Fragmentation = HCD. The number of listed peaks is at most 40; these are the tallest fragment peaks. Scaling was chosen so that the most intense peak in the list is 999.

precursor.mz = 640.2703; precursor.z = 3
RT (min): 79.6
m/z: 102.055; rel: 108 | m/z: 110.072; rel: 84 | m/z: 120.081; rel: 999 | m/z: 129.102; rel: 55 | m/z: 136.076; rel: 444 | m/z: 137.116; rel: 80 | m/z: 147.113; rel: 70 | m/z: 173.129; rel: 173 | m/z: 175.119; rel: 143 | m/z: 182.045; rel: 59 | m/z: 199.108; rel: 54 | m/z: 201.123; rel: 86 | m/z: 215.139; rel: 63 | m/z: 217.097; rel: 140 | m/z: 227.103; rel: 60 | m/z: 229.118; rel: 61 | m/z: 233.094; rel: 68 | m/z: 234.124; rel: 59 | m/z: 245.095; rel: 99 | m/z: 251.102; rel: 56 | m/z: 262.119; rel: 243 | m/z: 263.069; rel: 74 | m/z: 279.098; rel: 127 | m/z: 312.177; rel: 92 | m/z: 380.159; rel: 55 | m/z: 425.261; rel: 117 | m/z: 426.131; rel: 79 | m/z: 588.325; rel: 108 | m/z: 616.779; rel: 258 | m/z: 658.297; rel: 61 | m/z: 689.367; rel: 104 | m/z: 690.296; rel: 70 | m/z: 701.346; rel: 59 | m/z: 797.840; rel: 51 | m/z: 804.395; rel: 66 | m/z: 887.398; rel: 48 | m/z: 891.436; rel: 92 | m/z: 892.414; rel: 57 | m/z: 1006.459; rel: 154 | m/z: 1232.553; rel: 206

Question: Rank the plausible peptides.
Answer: FNYDM[Oxidation]PEDSDTYLHR
Probability: 99%

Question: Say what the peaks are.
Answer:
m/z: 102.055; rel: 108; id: immonium E | m/z: 110.072; rel: 84; id: immonium H | m/z: 120.081; rel: 999; id: immonium F | m/z: 129.102; rel: 55; id: ? | m/z: 136.076; rel: 444; id: immonium Y | m/z: 137.116; rel: 80; id: ? | m/z: 147.113; rel: 70; id: ? | m/z: 173.129; rel: 173; id: ? | m/z: 175.119; rel: 143; id: y1 | m/z: 182.045; rel: 59; id: ? | m/z: 199.108; rel: 54; id: PE-CO internal | m/z: 201.123; rel: 86; id: ? | m/z: 215.139; rel: 63; id: ? | m/z: 217.097; rel: 140; id: ? | m/z: 227.103; rel: 60; id: PE internal | m/z: 229.118; rel: 61; id: ? | m/z: 233.094; rel: 68; id: ? | m/z: 234.124; rel: 59; id: a2 | m/z: 245.095; rel: 99; id: M[Oxidation]P internal | m/z: 251.102; rel: 56; id: YD-CO internal | m/z: 262.119; rel: 243; id: b2 | m/z: 263.069; rel: 74; id: DM[Oxidation] internal | m/z: 279.098; rel: 127; id: YD internal | m/z: 312.177; rel: 92; id: y2 | m/z: 380.159; rel: 55; id: ? | m/z: 425.261; rel: 117; id: y3 | m/z: 426.131; rel: 79; id: YDM[Oxidation] internal | m/z: 588.325; rel: 108; id: y4 | m/z: 616.779; rel: 258; id: y10++ | m/z: 658.297; rel: 61; id: y11-CH4SO++ | m/z: 689.367; rel: 104; id: y5 | m/z: 690.296; rel: 70; id: y11++ | m/z: 701.346; rel: 59; id: ? | m/z: 797.840; rel: 51; id: ? | m/z: 804.395; rel: 66; id: y6 | m/z: 887.398; rel: 48; id: ? | m/z: 891.436; rel: 92; id: y7 | m/z: 892.414; rel: 57; id: ? | m/z: 1006.459; rel: 154; id: y8 | m/z: 1232.553; rel: 206; id: y10

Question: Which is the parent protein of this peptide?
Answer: ATP-dependent RNA helicase DDX39A (DDX39A, O00148), residues 359 to 373 (shared; other genes: 1).

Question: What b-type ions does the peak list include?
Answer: b2.

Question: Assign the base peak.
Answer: Ion immonium F is the peak at m/z 120.081: the immonium ion of phenylalanine.